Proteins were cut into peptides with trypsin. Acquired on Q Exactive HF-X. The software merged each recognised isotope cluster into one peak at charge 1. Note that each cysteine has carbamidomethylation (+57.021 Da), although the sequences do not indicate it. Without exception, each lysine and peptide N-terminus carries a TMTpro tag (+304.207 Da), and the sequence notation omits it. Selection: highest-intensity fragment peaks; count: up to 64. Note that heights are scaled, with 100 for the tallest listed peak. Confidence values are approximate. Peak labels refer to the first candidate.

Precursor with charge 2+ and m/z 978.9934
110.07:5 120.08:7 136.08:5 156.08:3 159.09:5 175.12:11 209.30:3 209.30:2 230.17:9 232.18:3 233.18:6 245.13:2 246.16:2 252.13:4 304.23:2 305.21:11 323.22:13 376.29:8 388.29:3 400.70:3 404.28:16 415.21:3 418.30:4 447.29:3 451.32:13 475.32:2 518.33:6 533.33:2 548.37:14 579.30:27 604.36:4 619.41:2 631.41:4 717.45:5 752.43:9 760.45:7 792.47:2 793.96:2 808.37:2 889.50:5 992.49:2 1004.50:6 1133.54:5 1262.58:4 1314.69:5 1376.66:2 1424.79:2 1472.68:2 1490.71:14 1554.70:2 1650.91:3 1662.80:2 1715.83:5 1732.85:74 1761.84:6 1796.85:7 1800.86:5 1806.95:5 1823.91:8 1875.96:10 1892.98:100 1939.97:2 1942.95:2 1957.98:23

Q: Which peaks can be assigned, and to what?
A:
- y1, 175.12
- y2, 246.16
- y4, 579.30
- y6, 808.37
- b1, 404.28
- b2, 518.33
- b3, 631.41
- b4, 760.45
- b5, 889.50
- y3-NH3, 415.21
- y8-CH4SO, 1004.50
- y9-CH4SO, 1133.54
- y10-CH4SO, 1262.58
- b9-CH4SO, 1314.69
- a1, 376.29
- immonium F, 120.08
- immonium W, 159.09
- intact tag, 305.21

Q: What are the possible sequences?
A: VNLEEM(ox)LNDFWAR, near certain

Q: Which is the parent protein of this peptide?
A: Glypican-4 (GPC4, A0A9F2RBX5), residues 143 to 155; number of other genes with the same peptide: 1.